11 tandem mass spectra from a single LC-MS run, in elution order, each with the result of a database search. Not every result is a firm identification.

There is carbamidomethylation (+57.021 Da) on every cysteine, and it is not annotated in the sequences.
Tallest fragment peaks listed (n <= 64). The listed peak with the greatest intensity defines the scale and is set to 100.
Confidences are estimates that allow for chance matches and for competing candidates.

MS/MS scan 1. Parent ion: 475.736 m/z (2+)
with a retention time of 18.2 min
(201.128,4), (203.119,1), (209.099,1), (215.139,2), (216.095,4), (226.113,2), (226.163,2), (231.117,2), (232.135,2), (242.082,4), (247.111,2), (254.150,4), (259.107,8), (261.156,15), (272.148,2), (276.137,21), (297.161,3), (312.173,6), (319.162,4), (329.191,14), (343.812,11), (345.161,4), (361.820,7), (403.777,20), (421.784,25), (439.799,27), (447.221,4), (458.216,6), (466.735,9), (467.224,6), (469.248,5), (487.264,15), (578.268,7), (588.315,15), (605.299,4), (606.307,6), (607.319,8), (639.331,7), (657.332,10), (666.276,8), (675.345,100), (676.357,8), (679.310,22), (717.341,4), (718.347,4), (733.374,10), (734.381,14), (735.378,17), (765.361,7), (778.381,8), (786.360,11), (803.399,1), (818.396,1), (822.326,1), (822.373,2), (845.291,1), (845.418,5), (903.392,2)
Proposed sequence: FQSTGTPGR
How sure: 0.95
Intensity explained: 41%; Backbone bonds with an ion: 5 of 8; Order taken from the database: G5-T6, P7-R9
Fragment assignments: 259.107 b2-NH3 | 276.137 b2 | 329.191 y3 | 345.161 b3-H2O | 466.735 precursor-H2O++ | 467.224 precursor-NH3++ | 469.248 y5-H2O | 487.264 y5 | 588.315 y6 | 657.332 y7-H2O | 675.345 y7 | 786.360 y8-NH3 | 803.399 y8

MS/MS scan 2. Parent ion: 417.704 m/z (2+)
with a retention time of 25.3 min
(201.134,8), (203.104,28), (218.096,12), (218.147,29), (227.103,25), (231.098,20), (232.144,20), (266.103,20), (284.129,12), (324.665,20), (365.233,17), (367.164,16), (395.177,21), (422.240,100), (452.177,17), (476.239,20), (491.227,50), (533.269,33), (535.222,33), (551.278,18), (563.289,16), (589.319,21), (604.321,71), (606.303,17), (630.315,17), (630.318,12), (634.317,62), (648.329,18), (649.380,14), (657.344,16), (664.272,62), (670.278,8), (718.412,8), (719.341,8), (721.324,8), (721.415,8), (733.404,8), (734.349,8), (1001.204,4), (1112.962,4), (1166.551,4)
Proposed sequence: EGPEGFAK
How sure: 0.80
Close rivals: anything else 0.20
Fragment assignments: 218.147 y2 | 284.129 b3 | 324.665 y6++ | 422.240 y4 | 452.177 b5-H2O | 533.269 y5-H2O | 551.278 y5 | 630.318 y6-H2O | 648.329 y6 | 670.278 b7-H2O

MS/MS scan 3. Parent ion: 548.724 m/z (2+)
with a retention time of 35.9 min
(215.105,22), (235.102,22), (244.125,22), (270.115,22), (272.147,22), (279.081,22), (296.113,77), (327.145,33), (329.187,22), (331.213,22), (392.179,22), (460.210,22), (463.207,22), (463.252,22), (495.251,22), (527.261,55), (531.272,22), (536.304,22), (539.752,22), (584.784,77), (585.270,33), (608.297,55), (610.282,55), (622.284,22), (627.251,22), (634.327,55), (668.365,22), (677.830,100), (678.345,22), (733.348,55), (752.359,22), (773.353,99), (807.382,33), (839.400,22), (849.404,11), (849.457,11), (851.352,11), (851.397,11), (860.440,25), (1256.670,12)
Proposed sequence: CYYFSNDK
How sure: 0.75
Close rivals: anything else 0.25
Fragment assignments: 244.125 y2-H2O | 463.207 y4 | 610.282 y5 | 773.353 y6

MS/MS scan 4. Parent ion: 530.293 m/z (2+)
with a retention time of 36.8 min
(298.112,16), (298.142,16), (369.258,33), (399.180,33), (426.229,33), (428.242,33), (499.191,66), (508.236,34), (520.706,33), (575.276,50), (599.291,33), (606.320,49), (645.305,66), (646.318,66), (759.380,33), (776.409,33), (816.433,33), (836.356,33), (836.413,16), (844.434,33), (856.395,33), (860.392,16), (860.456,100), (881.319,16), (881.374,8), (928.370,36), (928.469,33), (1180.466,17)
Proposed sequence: unassigned

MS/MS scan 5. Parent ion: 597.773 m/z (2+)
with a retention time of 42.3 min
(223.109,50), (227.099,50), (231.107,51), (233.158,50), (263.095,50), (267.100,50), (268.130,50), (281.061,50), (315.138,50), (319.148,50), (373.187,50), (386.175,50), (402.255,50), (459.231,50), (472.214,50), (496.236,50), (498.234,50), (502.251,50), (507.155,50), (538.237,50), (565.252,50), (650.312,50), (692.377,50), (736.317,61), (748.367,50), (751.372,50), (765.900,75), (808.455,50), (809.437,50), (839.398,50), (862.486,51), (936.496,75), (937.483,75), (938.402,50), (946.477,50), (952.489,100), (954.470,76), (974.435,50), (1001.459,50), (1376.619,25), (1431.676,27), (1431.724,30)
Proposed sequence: unknown

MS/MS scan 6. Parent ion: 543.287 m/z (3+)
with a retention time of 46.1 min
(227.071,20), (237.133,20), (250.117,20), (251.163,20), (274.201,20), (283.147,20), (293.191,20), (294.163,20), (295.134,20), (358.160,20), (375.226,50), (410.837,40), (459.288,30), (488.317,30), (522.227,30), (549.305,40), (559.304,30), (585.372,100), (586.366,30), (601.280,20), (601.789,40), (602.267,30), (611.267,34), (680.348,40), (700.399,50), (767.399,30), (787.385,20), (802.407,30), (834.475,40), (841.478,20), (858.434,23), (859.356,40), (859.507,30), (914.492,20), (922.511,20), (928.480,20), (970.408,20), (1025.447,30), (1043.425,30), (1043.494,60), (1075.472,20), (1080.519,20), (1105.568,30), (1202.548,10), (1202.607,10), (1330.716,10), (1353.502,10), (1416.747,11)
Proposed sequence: AILHNYSEDPITVR
How sure: 0.80
Close rivals: anything else 0.20
Fragment assignments: 293.191 y5++ | 488.317 y4 | 549.305 b5 | 585.372 y5 | 700.399 y6 | 1043.494 b9

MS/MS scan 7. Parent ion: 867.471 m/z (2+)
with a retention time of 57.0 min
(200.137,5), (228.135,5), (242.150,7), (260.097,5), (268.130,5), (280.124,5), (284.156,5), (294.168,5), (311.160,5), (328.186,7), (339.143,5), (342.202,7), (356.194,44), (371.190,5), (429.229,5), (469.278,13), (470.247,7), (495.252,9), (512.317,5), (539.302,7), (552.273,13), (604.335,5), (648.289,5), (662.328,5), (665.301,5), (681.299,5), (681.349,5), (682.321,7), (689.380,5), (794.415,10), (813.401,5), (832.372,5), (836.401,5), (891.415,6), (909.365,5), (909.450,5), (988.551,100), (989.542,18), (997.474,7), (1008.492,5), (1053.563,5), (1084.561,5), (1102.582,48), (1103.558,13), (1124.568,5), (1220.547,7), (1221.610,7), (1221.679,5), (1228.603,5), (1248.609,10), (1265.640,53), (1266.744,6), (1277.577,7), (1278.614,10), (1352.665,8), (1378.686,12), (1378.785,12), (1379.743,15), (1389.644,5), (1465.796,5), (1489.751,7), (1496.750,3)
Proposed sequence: NIQIYNPTTTSLNVR
How sure: 0.40
Close rivals: NLQIYNPTTTSLNVR 0.40; anything else 0.20
Fragment assignments (top candidate): 200.137 a2 | 228.135 b2 | 242.150 int IQ | 356.194 b3 | 469.278 b4 | 681.349 y12-NH3++ | 689.380 y6 | 988.551 y9 | 1084.561 y10-H2O | 1102.582 y10 | 1248.609 y11-NH3 | 1265.640 y11 | 1489.751 y13-NH3

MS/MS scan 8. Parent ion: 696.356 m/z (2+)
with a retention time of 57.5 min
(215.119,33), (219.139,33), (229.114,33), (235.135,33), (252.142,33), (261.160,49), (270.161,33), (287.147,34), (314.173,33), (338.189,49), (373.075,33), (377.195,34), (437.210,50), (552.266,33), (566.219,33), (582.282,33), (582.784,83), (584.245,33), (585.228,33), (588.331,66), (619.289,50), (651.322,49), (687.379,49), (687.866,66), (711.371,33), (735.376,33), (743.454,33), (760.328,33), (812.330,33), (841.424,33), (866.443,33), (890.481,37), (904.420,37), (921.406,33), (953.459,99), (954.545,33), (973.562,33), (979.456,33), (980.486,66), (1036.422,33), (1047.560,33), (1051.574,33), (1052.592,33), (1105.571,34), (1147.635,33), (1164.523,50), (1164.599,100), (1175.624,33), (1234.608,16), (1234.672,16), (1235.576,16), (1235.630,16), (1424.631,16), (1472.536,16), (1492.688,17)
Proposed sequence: unassigned

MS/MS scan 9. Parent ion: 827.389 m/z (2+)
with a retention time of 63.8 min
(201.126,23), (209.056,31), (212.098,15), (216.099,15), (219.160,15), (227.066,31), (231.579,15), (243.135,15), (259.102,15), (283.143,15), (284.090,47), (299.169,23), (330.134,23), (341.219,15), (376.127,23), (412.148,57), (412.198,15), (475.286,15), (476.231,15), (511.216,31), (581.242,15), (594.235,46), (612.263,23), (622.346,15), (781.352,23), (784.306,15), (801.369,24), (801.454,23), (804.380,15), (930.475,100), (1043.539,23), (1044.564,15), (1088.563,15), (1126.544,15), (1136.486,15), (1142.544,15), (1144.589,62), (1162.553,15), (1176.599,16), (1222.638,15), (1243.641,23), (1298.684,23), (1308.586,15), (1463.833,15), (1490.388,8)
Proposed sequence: none found

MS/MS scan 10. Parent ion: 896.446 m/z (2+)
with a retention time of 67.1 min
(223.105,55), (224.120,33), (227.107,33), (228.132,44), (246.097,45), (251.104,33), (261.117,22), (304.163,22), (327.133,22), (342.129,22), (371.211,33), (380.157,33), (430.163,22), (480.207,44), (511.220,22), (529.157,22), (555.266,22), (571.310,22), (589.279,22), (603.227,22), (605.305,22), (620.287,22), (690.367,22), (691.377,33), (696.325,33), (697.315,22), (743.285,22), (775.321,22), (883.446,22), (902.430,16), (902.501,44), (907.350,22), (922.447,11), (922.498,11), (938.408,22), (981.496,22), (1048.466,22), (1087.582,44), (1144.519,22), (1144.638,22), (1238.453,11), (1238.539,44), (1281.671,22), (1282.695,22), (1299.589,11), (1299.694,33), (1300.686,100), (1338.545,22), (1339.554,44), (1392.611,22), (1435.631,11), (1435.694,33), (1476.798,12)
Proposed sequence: no peptide assigned

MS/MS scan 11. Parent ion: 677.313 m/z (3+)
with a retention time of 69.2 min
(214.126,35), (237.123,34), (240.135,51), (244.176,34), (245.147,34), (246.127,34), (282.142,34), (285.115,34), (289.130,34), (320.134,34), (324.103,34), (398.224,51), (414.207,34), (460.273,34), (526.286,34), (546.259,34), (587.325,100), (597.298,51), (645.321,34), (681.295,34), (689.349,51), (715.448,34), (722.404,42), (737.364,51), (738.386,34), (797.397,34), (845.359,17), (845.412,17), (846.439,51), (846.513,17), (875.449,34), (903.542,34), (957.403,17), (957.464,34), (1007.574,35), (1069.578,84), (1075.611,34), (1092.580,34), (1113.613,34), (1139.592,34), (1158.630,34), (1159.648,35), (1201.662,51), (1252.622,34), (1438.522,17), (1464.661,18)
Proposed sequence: not identified

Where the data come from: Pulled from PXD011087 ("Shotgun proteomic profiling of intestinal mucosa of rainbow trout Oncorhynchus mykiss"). Source species: Oncorhynchus mykiss. Conditions of this sample: material: posterior intestinal mucosa; treatment: Yersinia ruckeri biotype 1 (CSF007-82) bath exposure; time: 3 days post exposure; extract: FASP tryptic digest. Proteolysis was carried out with trypsin. The experiment used TripleTOF 5600 as its mass spectrometer.